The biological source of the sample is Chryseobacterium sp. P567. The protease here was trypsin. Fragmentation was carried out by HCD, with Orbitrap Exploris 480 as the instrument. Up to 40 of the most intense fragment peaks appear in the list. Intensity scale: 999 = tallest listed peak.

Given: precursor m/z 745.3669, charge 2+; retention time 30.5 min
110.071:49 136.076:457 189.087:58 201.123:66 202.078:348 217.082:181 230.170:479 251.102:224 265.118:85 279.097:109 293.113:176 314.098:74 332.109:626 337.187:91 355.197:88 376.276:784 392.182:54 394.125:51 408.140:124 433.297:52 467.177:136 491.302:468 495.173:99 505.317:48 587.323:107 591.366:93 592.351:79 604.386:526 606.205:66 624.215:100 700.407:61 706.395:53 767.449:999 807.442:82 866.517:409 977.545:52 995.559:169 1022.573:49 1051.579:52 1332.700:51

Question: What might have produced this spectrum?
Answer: TDDYEVYLDK(+229.16)
Certainty: 0.99

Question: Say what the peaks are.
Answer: 136.076 -> imm. Y | 189.087 -> a2 | 217.082 -> b2 | 230.170 -> intact tag | 251.102 -> internal-DY-28 | 265.118 -> internal-YE-28 | 279.097 -> internal-DY | 293.113 -> internal-YE | 314.098 -> b3-18 | 332.109 -> b3 | 376.276 -> y1 | 392.182 -> internal-YEV | 394.125 -> internal-DDY | 408.140 -> internal-DYE | 467.177 -> a4 | 491.302 -> y2 | 495.173 -> b4 | 604.386 -> y3 | 606.205 -> b5-18 | 624.215 -> b5 | 767.449 -> y4 | 866.517 -> y5 | 977.545 -> y6-18 | 995.559 -> y6

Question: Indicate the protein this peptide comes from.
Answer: Alkaline phosphatase family protein (EU348_02420, A0A411DI81, Chryseobacterium indologenes), residues 309 to 318; the same sequence is also encoded elsewhere (other genes: 1).

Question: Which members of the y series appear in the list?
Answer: y1, y2, y3, y4, y5 and y6.

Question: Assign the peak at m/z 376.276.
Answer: Identity of m/z 376.276: y1 - the last residue (K), charge 1+.